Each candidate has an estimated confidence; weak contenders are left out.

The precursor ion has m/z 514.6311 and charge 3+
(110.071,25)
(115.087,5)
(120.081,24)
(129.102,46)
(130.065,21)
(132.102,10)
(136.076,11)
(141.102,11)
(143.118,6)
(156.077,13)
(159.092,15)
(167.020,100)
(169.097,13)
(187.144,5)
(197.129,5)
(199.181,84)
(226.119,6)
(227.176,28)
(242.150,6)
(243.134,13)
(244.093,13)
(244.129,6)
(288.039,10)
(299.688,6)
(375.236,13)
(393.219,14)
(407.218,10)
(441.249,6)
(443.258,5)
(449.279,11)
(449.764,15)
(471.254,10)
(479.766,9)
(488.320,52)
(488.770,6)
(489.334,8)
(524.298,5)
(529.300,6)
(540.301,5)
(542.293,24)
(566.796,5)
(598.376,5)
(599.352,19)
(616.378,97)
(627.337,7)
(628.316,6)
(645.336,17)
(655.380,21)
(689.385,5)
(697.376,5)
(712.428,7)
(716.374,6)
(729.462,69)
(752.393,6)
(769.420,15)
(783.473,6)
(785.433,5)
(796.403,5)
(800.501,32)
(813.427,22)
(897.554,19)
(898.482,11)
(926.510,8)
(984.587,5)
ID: KDKWSPALQIRTV 0.99
PTMs: none
Monoisotopic mass: 1540.8726 Da
Mass error: -0.7 ppm
Intensity explained: 42%
Bonds covered: 8 of 12
Observed mass: 1540.871 Da
Stretches of unproven order: K1-D2, K3-W4, R11-V13
Peak annotations: int(PA-CO) 141.102; Imm-W 159.092; int(PA) 169.097; b2-H2O 226.119; int(LQ) 242.150; b2 244.129; y5-H2O^2+ 299.688; y3 375.236; b7^2+ 407.218; y8^2+ 449.279; y4 488.320; y5-NH3 599.352; y5 616.378; b5-NH3 628.316; b5 645.336; y6 729.462; y7-NH3 783.473; a7 785.433; b7-NH3 796.403; y7 800.501; b7 813.427; y8 897.554; b8 926.510; y9 984.587

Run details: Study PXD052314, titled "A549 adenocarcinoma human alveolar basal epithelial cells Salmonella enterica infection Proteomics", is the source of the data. Species listed for the study: Escherichia coli and Homo sapiens. Recorded for this sample: strain: A549; material: cells. The spectra come from peptides that were not subjected to protease digestion. Spectra were recorded on Orbitrap Exploris 480 using HCD fragmentation.